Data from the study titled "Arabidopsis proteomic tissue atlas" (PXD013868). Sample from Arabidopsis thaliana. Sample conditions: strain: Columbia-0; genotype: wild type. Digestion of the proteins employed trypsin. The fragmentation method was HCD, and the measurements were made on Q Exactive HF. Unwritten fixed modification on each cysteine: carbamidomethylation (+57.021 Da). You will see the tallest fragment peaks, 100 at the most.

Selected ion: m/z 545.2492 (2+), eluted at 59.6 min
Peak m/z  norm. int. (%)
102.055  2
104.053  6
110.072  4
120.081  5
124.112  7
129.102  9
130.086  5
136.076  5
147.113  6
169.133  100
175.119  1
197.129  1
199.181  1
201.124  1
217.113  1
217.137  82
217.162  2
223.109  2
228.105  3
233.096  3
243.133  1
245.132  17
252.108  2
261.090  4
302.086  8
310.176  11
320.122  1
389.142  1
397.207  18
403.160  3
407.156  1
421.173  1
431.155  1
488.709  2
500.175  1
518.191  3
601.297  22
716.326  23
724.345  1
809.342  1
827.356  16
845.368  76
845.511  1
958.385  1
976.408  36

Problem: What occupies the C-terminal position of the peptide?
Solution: K = lysine.

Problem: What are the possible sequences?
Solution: LMEDGFSYK (99%)

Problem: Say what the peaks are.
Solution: 102.055 = Imm-E; 104.053 = Imm-M; 120.081 = Imm-F; 129.102 = y(1)-H2O; 130.086 = y(1)-NH3; 136.076 = Imm-Y; 147.113 = y(1); 217.137 = a(2); 233.096 = int(ME-CO); 245.132 = b(2); 261.090 = int(ME); 310.176 = y(2); 320.122 = int(DGF); 397.207 = y(3); 407.156 = int(DGFS); 488.709 = y(8)++; 601.297 = y(5); 716.326 = y(6); 827.356 = y(7)-H2O; 845.368 = y(7); 976.408 = y(8)

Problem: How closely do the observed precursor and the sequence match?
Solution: Calculated m/z: 545.2497; error: -0.9 ppm.

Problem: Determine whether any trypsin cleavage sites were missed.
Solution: Count: 0.

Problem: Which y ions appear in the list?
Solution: y1, y2, y3, y5, y6, y7 and y8.